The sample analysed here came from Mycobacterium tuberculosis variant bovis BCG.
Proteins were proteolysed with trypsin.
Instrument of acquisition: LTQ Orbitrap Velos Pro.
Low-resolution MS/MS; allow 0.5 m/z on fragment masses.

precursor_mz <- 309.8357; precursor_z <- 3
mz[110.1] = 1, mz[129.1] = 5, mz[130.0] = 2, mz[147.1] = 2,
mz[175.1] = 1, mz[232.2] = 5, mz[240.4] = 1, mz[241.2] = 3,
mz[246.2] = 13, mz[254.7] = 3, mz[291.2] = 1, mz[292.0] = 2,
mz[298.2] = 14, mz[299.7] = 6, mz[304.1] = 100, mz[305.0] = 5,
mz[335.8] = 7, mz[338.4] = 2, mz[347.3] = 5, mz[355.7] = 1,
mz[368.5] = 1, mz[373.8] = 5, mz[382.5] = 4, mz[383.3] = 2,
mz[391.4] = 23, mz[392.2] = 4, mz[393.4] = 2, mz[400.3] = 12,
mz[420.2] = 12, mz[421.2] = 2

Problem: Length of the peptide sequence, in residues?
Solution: Number of residues: 8.

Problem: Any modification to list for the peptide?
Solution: The answer is no.

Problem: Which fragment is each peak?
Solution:
y1-H2O: 129.1
y1: 147.1
b2-NH3: 241.2
b4^2: 254.7
p-H2O^3: 304.1
y6^2: 335.8
b7^2 or y7-H2O^2: 391.4
y7^2: 400.3
y4: 420.2
y4 13C: 421.2

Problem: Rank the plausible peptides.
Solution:
#1 KEIHDSAK [almost certain, 99%]

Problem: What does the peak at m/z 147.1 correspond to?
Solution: The ion y1 accounts for m/z 147.1: the last residue (K), charge 1+.